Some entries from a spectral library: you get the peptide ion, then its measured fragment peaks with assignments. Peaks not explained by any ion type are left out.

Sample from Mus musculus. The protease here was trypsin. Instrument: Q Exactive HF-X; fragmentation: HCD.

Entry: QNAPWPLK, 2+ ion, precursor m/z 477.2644
<pre>
70.066 = 507 [imm. P],
84.045 = 203 [imm. Q-NH3],
84.081 = 999 [imm. K-NH3],
86.097 = 649 [imm. L/I],
101.072 = 117 [a1+],
129.103 = 525 [y1-H2O+],
130.087 = 264 [y1-NH3+],
147.113 = 532 [y1+],
159.092 = 85 [imm. W],
183.150 = 117 [int(PL-CO)],
211.145 = 112 [int(PL)],
225.099 = 88 [b2-H2O+],
226.083 = 247 [b2-NH3+],
243.109 = 101 [b2+],
256.145 = 107 [int(PW-CO)],
260.198 = 135 [y2+],
284.140 = 112 [int(PW)],
320.695 = 194 [y5++],
357.250 = 725 [y3+],
468.258 = 173 [parent-H2O++],
579.268 = 97 [b5-H2O+],
640.381 = 89 [y5+]
</pre>
Confidence: 99%